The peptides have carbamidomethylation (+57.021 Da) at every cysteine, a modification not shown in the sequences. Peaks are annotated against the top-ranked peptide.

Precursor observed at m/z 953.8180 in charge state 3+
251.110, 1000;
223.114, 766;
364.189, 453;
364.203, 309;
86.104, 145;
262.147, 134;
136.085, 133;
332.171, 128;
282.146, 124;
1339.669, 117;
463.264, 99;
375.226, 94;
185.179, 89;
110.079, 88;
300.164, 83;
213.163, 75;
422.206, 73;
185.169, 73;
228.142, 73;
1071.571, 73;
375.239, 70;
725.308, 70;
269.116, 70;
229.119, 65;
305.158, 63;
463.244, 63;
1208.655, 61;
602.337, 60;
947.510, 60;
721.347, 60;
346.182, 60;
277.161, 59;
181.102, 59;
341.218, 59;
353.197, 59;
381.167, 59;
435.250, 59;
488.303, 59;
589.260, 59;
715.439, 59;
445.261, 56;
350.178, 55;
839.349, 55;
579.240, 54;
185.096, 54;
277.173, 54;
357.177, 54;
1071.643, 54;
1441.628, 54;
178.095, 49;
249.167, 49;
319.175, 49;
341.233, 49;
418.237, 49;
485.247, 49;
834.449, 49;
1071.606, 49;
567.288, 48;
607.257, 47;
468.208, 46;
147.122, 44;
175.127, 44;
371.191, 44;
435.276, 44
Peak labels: [(185.169, "int LV-CO"), (213.163, "int LV"), (223.114, "a2+"), (229.119, "int LD"), (251.110, "b2+"), (262.147, "y2+"), (277.161, "int YL"), (341.218, "int LLN"), (346.182, "b3-H2O+"), (357.177, "int GGEL"), (364.189, "b3+"), (371.191, "int PTTA"), (375.226, "y3+"), (445.261, "b4-H2O+"), (463.264, "b4+"), (488.303, "y4+"), (602.337, "y5+"), (715.439, "y6+"), (1071.606, "y10+"), (1208.655, "y11+"), (1339.669, "y12+")]
Proposed peptide: SYLVVPTTANFNNVMHGGELLNLLDK
ID confidence: fairly confident
Calculated monoisotopic mass: 2858.4637 Da
Error: -11.0 ppm
Explained intensity: 53%
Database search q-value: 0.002
Source protein: Protein VdlD (vdlD, P0A0Q7)
Location: 27-52
Measured neutral mass: 2858.432 Da
Termini: one end was not made by the enzyme

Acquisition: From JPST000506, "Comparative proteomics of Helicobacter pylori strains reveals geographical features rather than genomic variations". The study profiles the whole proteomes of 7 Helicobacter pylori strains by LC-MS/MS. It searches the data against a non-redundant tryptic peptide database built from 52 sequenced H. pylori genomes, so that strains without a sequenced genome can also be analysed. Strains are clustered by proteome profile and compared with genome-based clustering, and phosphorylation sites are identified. Experimental condition: organism: Helicobacter pylori. The digesting enzyme was trypsin.